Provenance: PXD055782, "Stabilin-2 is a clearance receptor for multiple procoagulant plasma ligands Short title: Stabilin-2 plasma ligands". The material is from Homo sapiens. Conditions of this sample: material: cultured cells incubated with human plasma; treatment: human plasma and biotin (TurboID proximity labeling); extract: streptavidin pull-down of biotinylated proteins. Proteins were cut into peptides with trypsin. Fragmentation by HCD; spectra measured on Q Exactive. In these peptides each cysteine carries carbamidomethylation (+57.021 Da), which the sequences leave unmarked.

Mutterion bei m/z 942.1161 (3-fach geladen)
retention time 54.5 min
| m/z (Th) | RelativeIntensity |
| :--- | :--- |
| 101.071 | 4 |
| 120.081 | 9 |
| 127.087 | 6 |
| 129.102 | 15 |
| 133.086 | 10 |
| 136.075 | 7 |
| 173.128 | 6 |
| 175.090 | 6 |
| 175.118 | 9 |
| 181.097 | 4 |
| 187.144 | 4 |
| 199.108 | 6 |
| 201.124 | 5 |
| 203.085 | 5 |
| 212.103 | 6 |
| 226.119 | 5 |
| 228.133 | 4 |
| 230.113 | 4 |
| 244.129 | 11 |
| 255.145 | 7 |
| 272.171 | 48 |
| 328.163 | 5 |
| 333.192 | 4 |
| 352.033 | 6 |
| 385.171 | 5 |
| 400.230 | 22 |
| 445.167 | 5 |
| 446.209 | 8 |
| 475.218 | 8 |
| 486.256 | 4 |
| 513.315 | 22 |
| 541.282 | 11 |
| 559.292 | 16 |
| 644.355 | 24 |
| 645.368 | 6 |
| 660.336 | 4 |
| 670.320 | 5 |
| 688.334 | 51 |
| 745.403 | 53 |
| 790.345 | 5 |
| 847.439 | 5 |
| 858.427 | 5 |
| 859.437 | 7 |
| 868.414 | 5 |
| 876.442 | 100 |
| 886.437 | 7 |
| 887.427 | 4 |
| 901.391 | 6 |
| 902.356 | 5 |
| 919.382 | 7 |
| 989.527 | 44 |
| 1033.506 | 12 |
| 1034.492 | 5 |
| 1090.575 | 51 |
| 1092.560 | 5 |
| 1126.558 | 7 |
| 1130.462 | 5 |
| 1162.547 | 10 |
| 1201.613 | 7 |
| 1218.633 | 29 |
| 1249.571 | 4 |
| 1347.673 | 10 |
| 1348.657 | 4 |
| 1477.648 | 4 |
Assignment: AMDKLEPTFESNNEQTIMTMLQPR (0.99)
PTMs: none
Chemical formula: C119H194N32O41S3
Intensity explained: 80%
Protein match: Stabilin-2 (STAB2, Q8WWQ8)
Protein's organism: Homo sapiens
Neutral mass: 2823.326 Da
Assigned peaks:
* 101.071 = imm. Q
* 120.081 = imm. F
* 175.090 = a2
* 175.118 = y1
* 181.097 = int PT-18
* 199.108 = int PT
* 203.085 = b2
* 212.103 = int QT-18
* 226.119 = int QP
* 230.113 = int QT
* 244.129 = int DK
* 255.145 = y2-17
* 272.171 = y2
* 400.230 = y3
* 445.167 = int ESNN
* 446.209 = b4
* 475.218 = int EPTF
* 486.256 = int DKLE
* 513.315 = y4
* 541.282 = b5-18
* 559.292 = b5
* 644.355 = y5
* 660.336 = a6
* 670.320 = b6-18
* 688.334 = b6
* 745.403 = y6
* 858.427 = y7-18
* 876.442 = y7
* 886.437 = b8
* 989.527 = y8
* 1033.506 = b9
* 1090.575 = y9
* 1162.547 = b10
* 1201.613 = y10-17
* 1218.633 = y10
* 1249.571 = b11
* 1347.673 = y11